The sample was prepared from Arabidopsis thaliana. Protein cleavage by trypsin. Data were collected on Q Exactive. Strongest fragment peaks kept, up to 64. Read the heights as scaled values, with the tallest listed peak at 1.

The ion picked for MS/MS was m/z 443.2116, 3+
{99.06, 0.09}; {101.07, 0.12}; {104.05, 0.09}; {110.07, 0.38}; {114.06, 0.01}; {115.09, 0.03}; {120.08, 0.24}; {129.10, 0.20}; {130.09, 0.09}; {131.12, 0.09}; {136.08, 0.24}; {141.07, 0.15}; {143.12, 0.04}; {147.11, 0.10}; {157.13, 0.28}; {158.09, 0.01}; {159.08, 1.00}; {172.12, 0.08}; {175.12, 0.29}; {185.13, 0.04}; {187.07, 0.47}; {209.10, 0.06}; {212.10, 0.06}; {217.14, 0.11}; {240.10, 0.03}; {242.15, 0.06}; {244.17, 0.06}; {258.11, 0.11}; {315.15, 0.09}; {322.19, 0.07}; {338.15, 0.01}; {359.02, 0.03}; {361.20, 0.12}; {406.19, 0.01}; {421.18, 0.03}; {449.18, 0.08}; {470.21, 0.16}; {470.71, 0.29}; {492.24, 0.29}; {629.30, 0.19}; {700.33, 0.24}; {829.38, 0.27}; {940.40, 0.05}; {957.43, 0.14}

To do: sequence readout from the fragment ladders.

For the precursor at m/z 443.2116 in charge state 3+, the neutral mass is 1326.613 Da.

Series: y; read from: C-terminus; start: water plus a proton (19.018):
y1 175.12: +156.10 = R
y2 361.20: +186.08 = W
y3 492.24: +131.04 = M
y4 629.30: +137.06 = H
y5 700.33: +71.03 = A
y6 829.38: +129.05 = E
y7 957.43: +128.05 = Q
From: last y ion; to: whole peptide (MH+); difference: 370.19 = residues not identified by this step

b ions, from the N-terminus, starting at a proton (1.007):
b(n) 187.07: +186.06 = possibly W, or A + D, or E + G
b(n) 258.11: +71.04 = A

Between the cleavages of b 258.11 and y 957.43, by the precursor mass: 113.09 = L/I

Reading, N- to C-terminus: [186.06 Da]ALQEAHMWR (unresolved stretches are given as masses). Any L could be I.

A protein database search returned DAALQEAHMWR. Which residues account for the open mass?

186.06: DA, 186.064 by calculation
Peptide mass: 1326.614 Da (calculated).

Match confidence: high, 99%
Fragment assignments: 159.08 [a2]; 187.07 [b2]; 110.07 [H immonium]; 175.12 [y1]; 470.71 [y7-NH3^2+]; 492.24 [y3]; 157.13 [internal AL-CO]; 829.38 [y6]; 700.33 [y5]; 629.30 [y4]; 470.21 [y7-H2O^2+]; 957.43 [y7]; 361.20 [y2]; 101.07 [Q immonium]; 258.11 [b3]; 104.05 [M immonium]; 315.15 [y4^2+]; 242.15 [internal LQ]; 209.10 [internal AH]; 940.40 [y7-NH3]; 185.13 [internal AL]; 240.10 [b3-H2O]; 158.09 [y1-NH3]; 338.15 [internal EAH]; 406.19 [y6-H2O^2+]